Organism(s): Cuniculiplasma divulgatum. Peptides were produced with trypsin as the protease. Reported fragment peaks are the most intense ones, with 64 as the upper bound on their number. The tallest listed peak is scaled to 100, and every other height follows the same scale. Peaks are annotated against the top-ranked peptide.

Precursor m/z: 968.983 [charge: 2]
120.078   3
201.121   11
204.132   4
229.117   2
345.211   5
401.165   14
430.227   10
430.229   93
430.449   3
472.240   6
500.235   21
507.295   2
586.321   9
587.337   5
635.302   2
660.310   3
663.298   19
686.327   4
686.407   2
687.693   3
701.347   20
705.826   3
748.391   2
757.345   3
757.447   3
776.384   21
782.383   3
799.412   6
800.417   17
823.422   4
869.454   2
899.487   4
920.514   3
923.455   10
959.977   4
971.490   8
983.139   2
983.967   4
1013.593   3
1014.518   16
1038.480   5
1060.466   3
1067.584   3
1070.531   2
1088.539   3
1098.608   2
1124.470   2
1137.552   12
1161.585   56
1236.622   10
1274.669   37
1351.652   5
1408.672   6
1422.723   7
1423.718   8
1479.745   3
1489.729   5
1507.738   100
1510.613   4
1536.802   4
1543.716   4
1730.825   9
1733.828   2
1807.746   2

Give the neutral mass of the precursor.
Result 1935.951 Da; calc: (m/z − 1.00728) × 2.

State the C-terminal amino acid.
The residue is lysine (K).

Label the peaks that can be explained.
120.078: imm F, 201.121: a2, 204.132: y2, 229.117: b2, 401.165: b4, 430.229: y4, 472.240: a5, 500.235: b5, 586.321: y6, 635.302: a6, 663.298: b6, 701.347: y7, 748.391: a7, 776.384: b7, 800.417: y8, 899.487: y9, 923.455: b8, 959.977: p-H2O++, 1014.518: y10, 1038.480: b9, 1137.552: b10, 1161.585: y11, 1236.622: b11, 1274.669: y12, 1351.652: b12, 1408.672: b13, 1479.745: a14, 1489.729: b14-H2O, 1507.738: b14, 1536.802: y14, 1733.828: b16

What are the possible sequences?
DLGDVYLFDVVDGVPEGK
Confidence: 99%

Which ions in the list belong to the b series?
b2, b4, b5, b6, b7, b8, b9, b10, b11, b12, b13, b14 and b16.

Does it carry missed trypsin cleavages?
No.

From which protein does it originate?
Malate dehydrogenase (CPM_0403, A0A1N5T270), residues 25 to 42.

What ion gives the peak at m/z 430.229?
The annotation at m/z 430.229 is y4, which stands for the last 4 residues (PEGK), charge 1+.